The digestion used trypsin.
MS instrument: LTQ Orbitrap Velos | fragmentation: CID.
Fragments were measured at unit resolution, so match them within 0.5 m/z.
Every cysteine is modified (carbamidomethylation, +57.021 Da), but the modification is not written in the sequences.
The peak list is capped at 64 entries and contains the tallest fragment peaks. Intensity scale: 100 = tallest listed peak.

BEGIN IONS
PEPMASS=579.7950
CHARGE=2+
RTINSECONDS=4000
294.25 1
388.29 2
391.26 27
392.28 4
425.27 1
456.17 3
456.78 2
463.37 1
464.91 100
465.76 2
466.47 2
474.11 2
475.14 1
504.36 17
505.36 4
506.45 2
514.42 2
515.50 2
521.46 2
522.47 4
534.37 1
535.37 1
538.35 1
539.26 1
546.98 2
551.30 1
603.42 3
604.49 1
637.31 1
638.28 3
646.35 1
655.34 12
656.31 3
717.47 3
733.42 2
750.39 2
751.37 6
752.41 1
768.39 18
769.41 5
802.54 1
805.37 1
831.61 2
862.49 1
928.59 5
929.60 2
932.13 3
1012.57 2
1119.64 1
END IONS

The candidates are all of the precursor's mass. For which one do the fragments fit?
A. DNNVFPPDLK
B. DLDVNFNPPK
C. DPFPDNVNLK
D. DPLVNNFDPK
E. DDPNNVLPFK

The answer is E. Ion types: b and y; matched: 4 for A, 3 for B, 5 for C, 6 for D and 12 for E.

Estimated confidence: confident
Explained peaks: y3 at 391.26, y3 iso1 at 392.28, y8^2+ at 464.91, y4 at 504.36, y4 iso1 at 505.36, y9^2+ at 522.47, y5 at 603.42, y5 iso1 at 604.49, b6-NH3 at 638.28, b6 at 655.34, b6 iso1 at 656.31, y6 at 717.47, b7-NH3 at 751.37, b7-NH3 iso1 at 752.41, b7 at 768.39, b7 iso1 at 769.41, y8 at 928.59, y8 iso1 at 929.60